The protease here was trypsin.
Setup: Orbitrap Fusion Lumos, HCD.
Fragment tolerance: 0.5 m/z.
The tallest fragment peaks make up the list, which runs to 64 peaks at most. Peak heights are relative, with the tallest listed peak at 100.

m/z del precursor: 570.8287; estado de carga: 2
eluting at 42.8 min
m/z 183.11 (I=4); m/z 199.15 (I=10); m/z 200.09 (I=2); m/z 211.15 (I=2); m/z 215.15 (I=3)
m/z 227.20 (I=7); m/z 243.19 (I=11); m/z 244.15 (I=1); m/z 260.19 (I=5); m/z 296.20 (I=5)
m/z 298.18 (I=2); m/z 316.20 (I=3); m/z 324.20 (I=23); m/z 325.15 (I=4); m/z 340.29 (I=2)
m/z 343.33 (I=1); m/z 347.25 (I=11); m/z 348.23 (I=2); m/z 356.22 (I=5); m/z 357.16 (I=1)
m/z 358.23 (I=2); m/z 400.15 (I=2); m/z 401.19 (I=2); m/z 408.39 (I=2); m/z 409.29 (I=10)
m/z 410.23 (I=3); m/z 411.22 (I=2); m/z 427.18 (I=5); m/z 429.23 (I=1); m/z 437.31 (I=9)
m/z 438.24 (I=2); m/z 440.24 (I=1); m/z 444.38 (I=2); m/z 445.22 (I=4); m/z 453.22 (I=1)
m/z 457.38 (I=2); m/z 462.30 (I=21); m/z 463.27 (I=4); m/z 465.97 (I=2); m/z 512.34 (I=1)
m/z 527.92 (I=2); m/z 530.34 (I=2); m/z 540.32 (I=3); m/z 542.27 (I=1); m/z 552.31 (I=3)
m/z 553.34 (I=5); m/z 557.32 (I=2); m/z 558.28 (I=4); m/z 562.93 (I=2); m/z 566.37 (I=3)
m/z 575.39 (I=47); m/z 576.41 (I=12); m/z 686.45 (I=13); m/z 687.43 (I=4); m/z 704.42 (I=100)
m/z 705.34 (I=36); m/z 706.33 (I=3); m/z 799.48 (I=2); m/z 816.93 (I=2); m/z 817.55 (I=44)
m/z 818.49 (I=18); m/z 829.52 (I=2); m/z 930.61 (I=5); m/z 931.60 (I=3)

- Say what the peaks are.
  260.19 = y2 | 347.25 = y3 | 462.30 = y4 | 575.39 = y5 | 704.42 = y6 | 817.55 = y7 | 930.61 = y8 | 465.97 = y8^2 | 211.15 = b2 | 324.20 = b3 | 437.31 = b4 | 566.37 = b5 | 243.19 = y2-NH3 | 445.22 = y4-NH3 | 558.28 = y5-NH3 | 686.45 = y6-H2O | 183.11 = a2 | 296.20 = a3 | 409.29 = a4 or y7^2 | 438.24 = b4 isotope | 463.27 = y4 isotope | 576.41 = y5 isotope | 705.34 = y6 isotope | 818.49 = y7 isotope | 931.60 = y8 isotope

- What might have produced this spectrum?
  (-17.03)-QVLLEIDSLK
Match confidence: confident

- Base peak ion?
  The identity of the m/z 704.42 peak is y6: the last 6 residues (EIDSLK), charge 1+.

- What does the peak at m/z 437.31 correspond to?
  The m/z 437.31 peak is b4, meaning the first 4 residues (QVLL), charge 1+.

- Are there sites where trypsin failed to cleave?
  None present.

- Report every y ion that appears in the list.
  y2, y3, y4, y5, y6, y7 and y8.